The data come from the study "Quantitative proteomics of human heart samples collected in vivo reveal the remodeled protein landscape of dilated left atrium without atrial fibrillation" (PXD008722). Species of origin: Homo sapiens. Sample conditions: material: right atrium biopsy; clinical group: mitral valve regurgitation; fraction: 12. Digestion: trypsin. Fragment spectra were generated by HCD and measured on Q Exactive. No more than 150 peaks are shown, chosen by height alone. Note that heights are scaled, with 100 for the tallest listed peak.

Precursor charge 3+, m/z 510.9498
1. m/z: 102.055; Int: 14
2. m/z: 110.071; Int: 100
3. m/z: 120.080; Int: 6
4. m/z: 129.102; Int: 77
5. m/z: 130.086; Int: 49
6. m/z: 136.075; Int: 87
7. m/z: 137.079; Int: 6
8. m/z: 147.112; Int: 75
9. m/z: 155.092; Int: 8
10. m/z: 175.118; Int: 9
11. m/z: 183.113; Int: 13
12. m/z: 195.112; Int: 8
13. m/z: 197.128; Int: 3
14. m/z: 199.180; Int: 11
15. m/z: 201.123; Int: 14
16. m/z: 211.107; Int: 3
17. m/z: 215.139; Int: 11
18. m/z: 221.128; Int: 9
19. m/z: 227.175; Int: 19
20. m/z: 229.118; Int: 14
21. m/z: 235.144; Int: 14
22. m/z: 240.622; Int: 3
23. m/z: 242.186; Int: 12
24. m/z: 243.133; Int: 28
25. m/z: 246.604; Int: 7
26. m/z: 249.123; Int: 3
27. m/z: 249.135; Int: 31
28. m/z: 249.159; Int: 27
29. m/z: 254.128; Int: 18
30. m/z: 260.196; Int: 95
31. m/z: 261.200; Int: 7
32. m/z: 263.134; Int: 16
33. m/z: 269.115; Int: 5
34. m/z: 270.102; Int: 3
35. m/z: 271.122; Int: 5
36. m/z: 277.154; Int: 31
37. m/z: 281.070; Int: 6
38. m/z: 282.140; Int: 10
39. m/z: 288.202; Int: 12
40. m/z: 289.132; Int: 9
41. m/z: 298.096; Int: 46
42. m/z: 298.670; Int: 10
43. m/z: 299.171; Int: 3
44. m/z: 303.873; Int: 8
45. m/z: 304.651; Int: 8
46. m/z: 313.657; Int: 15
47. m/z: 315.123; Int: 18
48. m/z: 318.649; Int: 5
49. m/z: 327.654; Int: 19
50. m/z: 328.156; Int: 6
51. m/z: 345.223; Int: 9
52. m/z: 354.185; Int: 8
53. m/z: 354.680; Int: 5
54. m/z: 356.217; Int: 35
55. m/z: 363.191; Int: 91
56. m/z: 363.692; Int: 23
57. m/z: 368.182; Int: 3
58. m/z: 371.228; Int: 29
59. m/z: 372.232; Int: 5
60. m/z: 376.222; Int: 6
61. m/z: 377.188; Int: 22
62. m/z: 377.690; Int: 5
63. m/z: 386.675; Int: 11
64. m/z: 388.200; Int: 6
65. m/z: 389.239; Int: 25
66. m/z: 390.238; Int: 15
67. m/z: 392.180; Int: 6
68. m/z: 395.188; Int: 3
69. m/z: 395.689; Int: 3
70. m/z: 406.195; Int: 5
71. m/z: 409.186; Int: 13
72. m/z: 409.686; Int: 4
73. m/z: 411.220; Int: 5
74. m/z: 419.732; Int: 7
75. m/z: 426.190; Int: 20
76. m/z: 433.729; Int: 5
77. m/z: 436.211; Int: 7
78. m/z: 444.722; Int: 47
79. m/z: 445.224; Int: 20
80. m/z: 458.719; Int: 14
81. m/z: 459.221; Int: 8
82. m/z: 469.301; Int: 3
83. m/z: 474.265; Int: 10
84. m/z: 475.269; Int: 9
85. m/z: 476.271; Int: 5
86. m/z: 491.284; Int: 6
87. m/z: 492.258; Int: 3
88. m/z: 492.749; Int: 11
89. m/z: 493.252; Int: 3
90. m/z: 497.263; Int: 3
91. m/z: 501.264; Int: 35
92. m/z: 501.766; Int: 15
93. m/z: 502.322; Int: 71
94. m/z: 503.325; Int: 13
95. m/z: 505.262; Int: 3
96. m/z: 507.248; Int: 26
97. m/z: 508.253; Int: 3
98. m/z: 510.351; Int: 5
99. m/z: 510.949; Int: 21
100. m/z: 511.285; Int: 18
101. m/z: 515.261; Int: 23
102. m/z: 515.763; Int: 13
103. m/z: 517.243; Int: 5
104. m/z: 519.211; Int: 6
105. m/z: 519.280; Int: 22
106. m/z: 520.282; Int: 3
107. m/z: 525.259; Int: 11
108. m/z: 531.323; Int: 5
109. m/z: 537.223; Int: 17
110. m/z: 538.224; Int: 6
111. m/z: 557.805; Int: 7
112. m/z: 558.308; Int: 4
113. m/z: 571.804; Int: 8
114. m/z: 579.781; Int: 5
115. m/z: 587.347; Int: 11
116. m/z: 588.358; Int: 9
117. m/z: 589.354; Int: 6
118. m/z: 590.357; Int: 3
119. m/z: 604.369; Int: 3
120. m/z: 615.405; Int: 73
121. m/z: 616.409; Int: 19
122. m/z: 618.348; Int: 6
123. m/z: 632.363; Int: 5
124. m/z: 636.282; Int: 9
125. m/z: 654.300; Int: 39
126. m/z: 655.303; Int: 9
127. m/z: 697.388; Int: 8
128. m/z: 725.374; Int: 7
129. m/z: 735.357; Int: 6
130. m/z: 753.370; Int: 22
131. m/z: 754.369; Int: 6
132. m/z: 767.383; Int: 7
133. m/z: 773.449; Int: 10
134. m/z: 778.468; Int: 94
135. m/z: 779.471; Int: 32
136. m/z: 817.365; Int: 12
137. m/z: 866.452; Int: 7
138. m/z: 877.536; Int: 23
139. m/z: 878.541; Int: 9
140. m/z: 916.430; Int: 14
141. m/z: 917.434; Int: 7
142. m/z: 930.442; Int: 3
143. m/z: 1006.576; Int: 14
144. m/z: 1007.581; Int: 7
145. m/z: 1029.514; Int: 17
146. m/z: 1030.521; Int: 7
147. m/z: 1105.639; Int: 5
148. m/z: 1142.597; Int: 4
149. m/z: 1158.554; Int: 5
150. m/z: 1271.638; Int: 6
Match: HC(+57.02)KVEVYLLELK [very strong]
Modifications: carbamidomethylation on C2 | Molecular formula: C70H115N17O19S | Calculated monoisotopic mass: 1529.8276 Da | Explained intensity: 70% | Protein match: Ubiquitin carboxyl-terminal hydrolase 4 (USP4, Q13107) | Location: 130-141 | Organism: Homo sapiens | Order not fixed by the main ion series: none
Annotation: imm H at 110.07 | y2 at 260.20 | y6 at 778.47 | imm Y at 136.08 | y1-18 at 129.10 | y1 at 147.11 | y5 at 615.41 | y4 at 502.32 | y1-17 at 130.09 | b2 at 298.10 | b5 at 654.30 | internal LLE at 356.22 | y6 M+1 at 779.47 | internal YL at 277.15 | y3-18 at 371.23 | internal LE at 243.13 | internal YL-28 at 249.16 | b4-18 at 507.25 | y3 at 389.24 | b8^2 at 515.26 | y7 at 877.54 | b6^2 at 377.19 | internal YLLE at 519.28 | b6 at 753.37 | parent^3 at 510.95 | b3 at 426.19 | b5^2 at 327.65 | internal LL at 227.18 | y5 M+1 at 616.41 | b4-18^2 at 254.13 | parent^3 M+1 at 511.29 | b8 at 1029.51 | b4^2 at 263.13 | internal YLL at 390.24 | b7^2 at 458.72 | internal VE at 229.12 | internal VE-28 at 201.12 | b7 at 916.43 | y8 at 1006.58 | imm E at 102.06 | b8^2 M+1 at 515.76 | y4 M+1 at 503.33 | y2-18 at 242.19 | internal LE-28 at 215.14 | b4 at 525.26 | internal LL-28 at 199.18 | internal C(+57.02)K at 289.13 | y7 M+1 at 878.54 | b5 M+1 at 655.30 | b9^2 at 571.80 | b7^2 M+1 at 459.22 | y11^2 at 697.39 | b7 M+1 at 917.43 | a6 at 725.37 | y2 M+1 at 261.20 | y8 M+1 at 1007.58 | b8 M+1 at 1030.52 | internal C(+57.02)KV at 388.20 | b10 at 1271.64 | internal EVY at 392.18 | internal VYL at 376.22 | b6 M+1 at 754.37 | imm Y M+1 at 137.08 | b5^2 M+1 at 328.16 | b6-18 at 735.36 | internal C(+57.02)KVE at 517.24 | b5-18^2 at 318.65 | b6^2 M+1 at 377.69 | y9 at 1105.64 | y3-18 M+1 at 372.23 | b9 at 1142.60 | a4 at 497.26 | internal YLLE M+1 at 520.28 | internal EVYL at 505.26 | a2 at 270.10 | b6-18^2 at 368.18 | b4-18 M+1 at 508.25 | internal LLEL at 469.30 | internal VE-18 at 211.11